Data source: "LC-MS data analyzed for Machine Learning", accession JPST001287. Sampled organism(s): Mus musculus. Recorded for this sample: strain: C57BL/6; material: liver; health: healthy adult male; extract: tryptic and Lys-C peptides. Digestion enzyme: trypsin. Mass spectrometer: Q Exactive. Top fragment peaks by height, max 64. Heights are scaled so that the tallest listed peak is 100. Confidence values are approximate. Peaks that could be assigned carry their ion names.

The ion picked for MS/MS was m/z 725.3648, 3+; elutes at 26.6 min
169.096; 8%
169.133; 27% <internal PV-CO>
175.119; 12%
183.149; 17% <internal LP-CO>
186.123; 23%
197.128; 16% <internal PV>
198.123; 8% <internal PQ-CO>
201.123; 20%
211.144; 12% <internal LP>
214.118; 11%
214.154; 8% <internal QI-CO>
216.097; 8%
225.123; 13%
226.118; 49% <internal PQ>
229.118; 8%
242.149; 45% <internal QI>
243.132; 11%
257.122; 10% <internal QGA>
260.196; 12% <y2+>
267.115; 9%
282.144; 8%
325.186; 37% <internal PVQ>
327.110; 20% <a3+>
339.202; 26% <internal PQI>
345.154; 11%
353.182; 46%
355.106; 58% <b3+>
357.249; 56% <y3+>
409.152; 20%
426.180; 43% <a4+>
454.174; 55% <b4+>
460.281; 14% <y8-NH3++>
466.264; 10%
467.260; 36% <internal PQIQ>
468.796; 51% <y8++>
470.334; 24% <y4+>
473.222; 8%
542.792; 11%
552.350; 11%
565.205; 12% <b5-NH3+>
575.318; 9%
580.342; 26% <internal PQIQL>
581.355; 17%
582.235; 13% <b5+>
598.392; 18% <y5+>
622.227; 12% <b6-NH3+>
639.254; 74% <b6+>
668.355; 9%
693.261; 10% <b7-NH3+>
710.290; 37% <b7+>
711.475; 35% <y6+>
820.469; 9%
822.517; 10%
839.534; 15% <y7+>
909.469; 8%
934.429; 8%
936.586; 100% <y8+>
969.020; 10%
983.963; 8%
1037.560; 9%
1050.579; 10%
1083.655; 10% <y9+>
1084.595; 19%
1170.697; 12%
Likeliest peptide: C[Carbamidomethyl]N[Ammonia-loss]PVQGAMYSFPQIQLPLK
How sure: 0.70
Could also be: other (0.30)